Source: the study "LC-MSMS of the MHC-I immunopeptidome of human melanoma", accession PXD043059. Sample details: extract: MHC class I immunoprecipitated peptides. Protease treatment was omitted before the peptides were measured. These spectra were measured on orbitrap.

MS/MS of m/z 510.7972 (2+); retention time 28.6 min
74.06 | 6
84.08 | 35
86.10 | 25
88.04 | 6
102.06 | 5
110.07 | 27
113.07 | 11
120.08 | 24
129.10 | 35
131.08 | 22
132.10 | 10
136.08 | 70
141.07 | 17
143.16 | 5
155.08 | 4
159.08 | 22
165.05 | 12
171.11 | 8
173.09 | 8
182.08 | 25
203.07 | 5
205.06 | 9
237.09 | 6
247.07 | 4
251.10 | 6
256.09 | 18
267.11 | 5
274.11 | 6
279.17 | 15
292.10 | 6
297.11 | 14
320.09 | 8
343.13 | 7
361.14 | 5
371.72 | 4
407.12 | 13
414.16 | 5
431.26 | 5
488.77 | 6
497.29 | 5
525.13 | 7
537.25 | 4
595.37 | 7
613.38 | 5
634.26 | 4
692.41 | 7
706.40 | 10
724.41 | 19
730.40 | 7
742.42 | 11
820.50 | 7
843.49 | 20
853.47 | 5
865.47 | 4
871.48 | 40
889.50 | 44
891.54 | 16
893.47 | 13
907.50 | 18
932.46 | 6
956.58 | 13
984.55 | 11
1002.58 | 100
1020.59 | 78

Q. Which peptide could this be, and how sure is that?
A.
- EAKRKEFL (secure)

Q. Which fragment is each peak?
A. y_1 +L at 132.10 | y_2 +F at 279.17 | y_5 +RKE at 692.41 | y_6 +K at 820.50 | y_7 +A at 891.54 | b_5 at 613.38 | b_6 +E at 742.42 | b_6^2 at 371.72 | b_7 +F at 889.50 | b_5-18 at 595.37 | b_6-18 at 724.41 | b_7-18 at 871.48 | a_1 at 102.06 | a_2 at 173.09 | prec at 1020.59 | K-17 immonium at 84.08 | L/I immonium at 86.10 | F immonium at 120.08

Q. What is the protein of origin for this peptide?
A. Septin-8 (SEPTIN8, Q92599), residues 327 to 334.

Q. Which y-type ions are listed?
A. y1, y2, y5, y6 and y7.

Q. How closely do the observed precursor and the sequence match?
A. The calculated value is m/z 510.7955, and the resulting error is +3.4 ppm.